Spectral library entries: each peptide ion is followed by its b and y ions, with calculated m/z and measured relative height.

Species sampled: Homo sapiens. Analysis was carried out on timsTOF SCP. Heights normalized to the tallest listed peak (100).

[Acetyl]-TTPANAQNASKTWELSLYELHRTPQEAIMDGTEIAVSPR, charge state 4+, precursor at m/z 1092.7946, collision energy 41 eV
359.2037 | 100.0 <y3>
413.2031 | 48.3 <b4>
527.2460 | 37.4 <b5>
529.3093 | 56.1 <y5>
598.2831 | 69.2 <b6>
642.3933 | 28.6 <y6>
771.4359 | 49.4 <y7>
911.4218 | 46.1 <b9>
929.5051 | 33.0 <y9>
1044.5320 | 46.1 <y10>
1054.5312 | 53.9 <y19^2>
1175.5725 | 40.6 <y11>
1175.5946 | 22.0 <y21^2>

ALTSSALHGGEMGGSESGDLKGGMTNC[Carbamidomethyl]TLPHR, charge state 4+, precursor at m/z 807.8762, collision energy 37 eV
286.1761 | 80.5 <b3>
312.1779 | 71.2 <y2>
312.1848 | 100.0 <y5^2>
373.2082 | 90.8 <b4>
392.2001 | 44.8 <y6^2>
409.2306 | 16.1 <y3>
499.7455 | 72.4 <y8^2>
522.3147 | 90.8 <y4>
622.2872 | 73.6 <y11^2>
623.3624 | 91.9 <y5>
644.3614 | 41.4 <b7>
678.8143 | 59.8 <b15^2>
686.3347 | 67.8 <y12^2>
742.8766 | 55.2 <y13^2>
781.4203 | 62.1 <b8>
783.3930 | 41.4 <y6>
828.9009 | 96.5 <y15^2>
897.4360 | 40.2 <y7>
998.4836 | 27.6 <y8>
1008.9649 | 87.4 <y19^2>
1037.4757 | 20.7 <y20^2>
1102.9958 | 56.3 <y21^2>
1167.5172 | 56.3 <y22^2>
1349.6101 | 40.2 <y26^2>

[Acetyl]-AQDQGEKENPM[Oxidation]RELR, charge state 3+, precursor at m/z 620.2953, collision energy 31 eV
242.1135 | 40.8 <b2>
288.2030 | 100.0 <y2>
357.1405 | 56.7 <b3>
417.2456 | 27.4 <y3>
466.2426 | 66.5 <y7^2>
530.7639 | 29.3 <y8^2>
542.2205 | 17.7 <b5>
594.8113 | 37.2 <y9^2>
659.3326 | 20.1 <y10^2>
671.2631 | 31.7 <b6>
687.8433 | 51.2 <y11^2>
720.3821 | 29.9 <y5>
721.8201 | 30.5 <b12^2>
751.8726 | 32.3 <y12^2>
786.3414 | 32.9 <b13^2>
809.3861 | 21.3 <y13^2>

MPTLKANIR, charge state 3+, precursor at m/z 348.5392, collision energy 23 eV
288.2030 | 46.5 <y2>
301.1927 | 100.0 <y5^2>
402.2459 | 59.3 <y3>
473.2831 | 69.8 <y4>
601.3780 | 46.5 <y5>
714.4621 | 38.4 <y6>
815.5098 | 29.1 <y7>

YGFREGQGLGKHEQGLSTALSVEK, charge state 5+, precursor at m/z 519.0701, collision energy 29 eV
276.1554 | 15.4 <y2>
368.1605 | 45.0 <b3>
375.2238 | 9.2 <y3>
448.2065 | 3.5 <b8^2>
462.2558 | 100.0 <y4>
474.2740 | 33.8 <y9^2>
524.2616 | 21.9 <b4>
575.3399 | 30.0 <y5>
597.3067 | 25.8 <b11^2>
631.3353 | 11.5 <y12^2>
646.3770 | 28.9 <y6>
653.3042 | 26.9 <b5>
665.8362 | 32.3 <b12^2>
710.3256 | 8.8 <b6>
730.3575 | 20.8 <b13^2>
747.4247 | 13.5 <y7>
792.4230 | 6.9 <y15^2>
794.3868 | 37.7 <b14^2>
822.8975 | 28.5 <b15^2>
834.4567 | 26.9 <y8>
838.3842 | 16.5 <b7>
877.4758 | 22.3 <y17^2>
879.4395 | 22.3 <b16^2>
895.4057 | 29.6 <b8>

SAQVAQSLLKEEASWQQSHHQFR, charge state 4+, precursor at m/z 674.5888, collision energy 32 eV
287.1350 | 88.6 <b3>
322.1874 | 40.0 <y2>
362.6855 | 57.1 <y5^2>
386.2034 | 44.8 <b4>
406.2015 | 100.0 <y6^2>
450.2459 | 57.1 <y3>
457.2405 | 52.4 <b5>
470.2308 | 76.2 <y7^2>
534.2601 | 61.9 <y8^2>
578.3220 | 47.6 <b11^2>
585.2991 | 63.8 <b6>
587.3049 | 96.2 <y4>
627.2997 | 58.1 <y9^2>
642.8433 | 25.7 <b12^2>
670.8158 | 93.3 <y10^2>
672.3311 | 40.0 <b7>
706.3344 | 53.3 <y11^2>
724.3638 | 75.2 <y5>
770.8557 | 42.8 <y12^2>
785.4152 | 39.0 <b8>
811.3958 | 68.6 <y6>
835.3770 | 40.9 <y13^2>
899.4244 | 39.0 <y14^2>
939.4543 | 23.8 <y7>
955.9664 | 40.0 <y15^2>
1056.0245 | 46.7 <y17^2>
1284.6794 | 18.1 <b12>

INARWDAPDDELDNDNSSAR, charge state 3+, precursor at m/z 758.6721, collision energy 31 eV
246.1561 | 46.3 <y2>
333.1881 | 42.3 <y3>
382.1701 | 82.1 <y7^2>
455.2725 | 47.1 <b4>
496.2256 | 71.5 <y9^2>
520.2514 | 50.4 <b9^2>
534.2631 | 89.5 <y5>
577.7649 | 57.7 <b10^2>
641.3518 | 34.2 <b5>
642.2862 | 56.1 <b11^2>
649.2900 | 100.0 <y6>
698.8282 | 65.0 <b12^2>
724.3002 | 60.2 <y13^2>
756.3417 | 31.7 <b13^2>
756.3787 | 49.6 <b6>
759.8188 | 57.7 <y14^2>
763.3329 | 74.8 <y7>
827.4158 | 56.1 <b7>
878.3599 | 78.9 <y8>
991.4439 | 27.6 <y9>
1039.4956 | 16.3 <b9>
1154.5225 | 38.2 <b10>
1283.5651 | 32.5 <b11>

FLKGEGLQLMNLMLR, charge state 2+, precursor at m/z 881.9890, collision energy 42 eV
288.2030 | 100.0 <y2>
389.2547 | 88.5 <b3>
419.2435 | 69.2 <y3>
446.2762 | 87.2 <b4>
532.3276 | 68.0 <y4>
575.3188 | 85.9 <b5>
632.3402 | 52.6 <b6>
646.3705 | 78.2 <y5>
745.4243 | 12.8 <b7>
777.4109 | 70.5 <y6>
873.4829 | 52.6 <b8>
890.4951 | 48.7 <y7>
986.5670 | 43.6 <b9>
1018.5536 | 64.1 <y8>
1131.6377 | 42.3 <y9>

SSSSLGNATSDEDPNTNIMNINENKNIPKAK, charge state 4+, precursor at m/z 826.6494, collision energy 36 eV
218.1499 | 66.4 <y2>
346.2449 | 21.4 <y3>
349.1354 | 28.2 <b4>
443.2976 | 58.0 <y4>
462.2195 | 100.0 <b5>
519.2409 | 18.3 <b6>
556.3817 | 31.3 <y5>
578.3276 | 52.7 <y10^2>
633.2838 | 29.8 <b7>
670.4246 | 21.4 <y6>
691.8912 | 75.6 <y12^2>
704.3210 | 71.8 <b8>
757.4114 | 68.7 <y13^2>
805.3687 | 48.9 <b9>
870.9749 | 22.1 <y15^2>
892.4006 | 29.0 <b10>
978.5202 | 17.6 <y17^2>
1027.0466 | 85.5 <y18^2>
1084.5601 | 38.9 <y19^2>